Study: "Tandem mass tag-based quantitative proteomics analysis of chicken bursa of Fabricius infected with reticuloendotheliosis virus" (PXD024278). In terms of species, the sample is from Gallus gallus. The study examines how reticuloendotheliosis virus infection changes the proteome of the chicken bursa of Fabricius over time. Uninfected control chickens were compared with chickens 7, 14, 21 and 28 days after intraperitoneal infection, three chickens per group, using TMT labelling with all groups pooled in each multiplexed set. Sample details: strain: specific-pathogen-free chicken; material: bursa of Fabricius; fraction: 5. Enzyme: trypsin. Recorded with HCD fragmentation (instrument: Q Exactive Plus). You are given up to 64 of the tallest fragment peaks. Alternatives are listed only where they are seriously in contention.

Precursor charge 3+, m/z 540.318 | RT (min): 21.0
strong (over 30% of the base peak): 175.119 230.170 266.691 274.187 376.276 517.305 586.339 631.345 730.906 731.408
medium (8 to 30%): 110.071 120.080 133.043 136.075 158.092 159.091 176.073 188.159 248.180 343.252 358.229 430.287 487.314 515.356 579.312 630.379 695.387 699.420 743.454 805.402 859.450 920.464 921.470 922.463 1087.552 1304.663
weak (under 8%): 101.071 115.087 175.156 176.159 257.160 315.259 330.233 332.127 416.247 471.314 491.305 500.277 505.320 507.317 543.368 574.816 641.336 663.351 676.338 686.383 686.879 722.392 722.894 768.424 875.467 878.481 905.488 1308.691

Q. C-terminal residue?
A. K = lysine.

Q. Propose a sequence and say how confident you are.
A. {"[TMT6plex]-QIDLC[Carbamidomethyl]LDRK[TMT6plex]": "very strong"}

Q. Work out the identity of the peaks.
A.
ion	m/z
y1	376.276
y2(2+)	266.691
y6(2+)	517.305
y7(2+)	574.816
b1	358.229
b2	471.314
b3	586.339
b4	699.420
b5	859.450
b7	1087.552
y2-NH3	515.356
y3-NH3	630.379
y4-NH3	743.454
a1	330.233
Q immonium	101.071
C(cam) immonium	133.043
whole tag	230.170